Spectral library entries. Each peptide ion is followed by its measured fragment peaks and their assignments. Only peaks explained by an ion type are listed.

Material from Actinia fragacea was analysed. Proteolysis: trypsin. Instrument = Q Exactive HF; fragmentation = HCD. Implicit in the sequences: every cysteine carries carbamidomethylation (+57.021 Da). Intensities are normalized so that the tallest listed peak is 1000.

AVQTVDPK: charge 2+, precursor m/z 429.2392
244.165: 1000 (y2+)
129.102: 211 (y1-H2O+)
147.112: 175 (y1+)
101.071: 151 (immonium Q)
559.305: 118 (y5+)
226.154: 110 (y2-H2O+)
171.112: 89 (b2+)
130.086: 76 (y1-NH3+)
299.170: 57 (b3+)
143.117: 50 (a2+)
687.365: 46 (y6+)
316.149: 46 (internal TVD)
444.207: 34 (internal QTVD)
Estimated confidence: 95%

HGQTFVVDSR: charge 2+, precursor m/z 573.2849
110.071: 1000 (immonium H)
262.150: 904 (y2+)
1008.504: 497 (y9+)
175.118: 383 (y1+)
195.087: 326 (b2+)
951.484: 167 (y8+)
101.071: 163 (immonium Q)
823.427: 158 (y7+)
305.134: 126 (b3-H2O+)
Estimated confidence: 99%

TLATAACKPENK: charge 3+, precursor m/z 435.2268
187.143: 1000 (a2+)
129.102: 469 (y1-H2O+)
487.248: 262 (y4+)
147.112: 182 (y1+)
130.086: 178 (y1-NH3+)
145.096: 164 (internal AT-CO)
215.138: 154 (b2+)
155.081: 150 (internal AT-H2O)
846.408: 150 (y7+)
775.371: 147 (y6+)
545.268: 136 (y10++)
459.226: 130 (y8++)
173.091: 129 (internal AT)
917.443: 119 (y8+)
261.155: 111 (y2+)
509.751: 89 (y9++)
244.128: 74 (y4++)
615.343: 66 (y5+)
289.131: 64 (internal CK)
423.708: 64 (y7++)
133.043: 59 (immonium C(cam))
536.264: 58 (y10-H2O++)
Estimated confidence: 99%

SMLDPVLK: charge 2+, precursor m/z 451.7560
456.318: 1000 (y4+)
191.085: 877 (a2+)
129.103: 502 (y1-H2O+)
684.428: 468 (y6+)
260.197: 359 (y2+)
147.113: 338 (y1+)
219.080: 275 (b2+)
104.053: 235 (immonium M)
130.086: 200 (y1-NH3+)
425.239: 172 (internal LDPV)
571.346: 164 (y5+)
310.212: 125 (internal PVL)
312.156: 115 (internal DPV)
326.171: 115 (internal LDP)
Estimated confidence: 99%

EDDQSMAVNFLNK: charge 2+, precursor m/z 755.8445
805.452: 1000 (y7+)
1023.523: 820 (y9+)
635.347: 732 (y5+)
936.493: 539 (y8+)
261.155: 529 (y2+)
734.414: 526 (y6+)
342.091: 442 (b3-H2O+)
129.102: 397 (y1-H2O+)
227.065: 371 (b2-H2O+)
374.238: 343 (y3+)
245.076: 342 (b2+)
557.181: 304 (b5-H2O+)
244.092: 302 (internal DQ)
521.305: 299 (y4+)
359.118: 293 (internal DDQ)
147.112: 242 (y1+)
120.080: 199 (immonium F)
102.055: 198 (a1+)
101.071: 171 (immonium Q)
244.128: 160 (y2-NH3+)
104.053: 156 (immonium M)
470.148: 155 (b4-H2O+)
217.081: 145 (a2+)
Estimated confidence: 99%